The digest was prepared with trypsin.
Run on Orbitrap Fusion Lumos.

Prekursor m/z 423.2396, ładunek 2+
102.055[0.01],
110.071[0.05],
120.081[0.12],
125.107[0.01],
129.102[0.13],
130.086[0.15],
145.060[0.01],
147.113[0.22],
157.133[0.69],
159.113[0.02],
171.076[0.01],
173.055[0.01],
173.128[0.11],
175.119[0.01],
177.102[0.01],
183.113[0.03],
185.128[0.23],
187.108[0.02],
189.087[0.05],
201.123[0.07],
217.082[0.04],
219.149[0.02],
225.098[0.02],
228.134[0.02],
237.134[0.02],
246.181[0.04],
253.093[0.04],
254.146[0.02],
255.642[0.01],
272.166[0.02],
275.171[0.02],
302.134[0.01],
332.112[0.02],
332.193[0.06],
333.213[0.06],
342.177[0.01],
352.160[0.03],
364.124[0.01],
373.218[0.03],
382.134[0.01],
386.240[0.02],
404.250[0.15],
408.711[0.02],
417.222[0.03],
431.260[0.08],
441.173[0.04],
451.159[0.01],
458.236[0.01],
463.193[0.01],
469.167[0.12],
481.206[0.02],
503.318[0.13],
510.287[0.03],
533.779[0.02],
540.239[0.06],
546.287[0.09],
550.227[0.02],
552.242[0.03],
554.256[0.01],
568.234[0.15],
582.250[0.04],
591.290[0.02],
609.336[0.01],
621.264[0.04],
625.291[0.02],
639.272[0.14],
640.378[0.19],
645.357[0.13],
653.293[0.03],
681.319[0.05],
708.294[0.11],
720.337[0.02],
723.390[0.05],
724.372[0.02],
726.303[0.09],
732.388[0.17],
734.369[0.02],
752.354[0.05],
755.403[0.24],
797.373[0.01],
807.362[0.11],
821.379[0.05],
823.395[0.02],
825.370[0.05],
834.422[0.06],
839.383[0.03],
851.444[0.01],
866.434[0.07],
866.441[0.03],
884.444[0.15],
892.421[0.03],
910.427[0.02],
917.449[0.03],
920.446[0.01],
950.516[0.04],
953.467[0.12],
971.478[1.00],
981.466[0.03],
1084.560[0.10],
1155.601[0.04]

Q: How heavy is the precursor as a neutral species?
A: Using (m/z − 1.00728) × 2, the mass is 844.465 Da.

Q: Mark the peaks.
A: 147.113 is y1 +K | 275.171 is y3 +GA | 332.193 is y4 +G | 431.260 is y5 +V | 546.287 is y6 +D | 645.357 is y7 +V | 732.388 is y8 +S | 201.123 is b2 +LS | 129.102 is y1-H2O | 130.086 is y1-NH3 | 183.113 is b2-H2O | 173.128 is a2

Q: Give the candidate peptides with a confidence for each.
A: LSVDVGGAK [0.99]

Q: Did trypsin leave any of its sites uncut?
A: The peptide contains none.

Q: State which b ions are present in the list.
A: b2.

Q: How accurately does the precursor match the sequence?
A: Expected m/z 423.2400; deviation -0.9 ppm.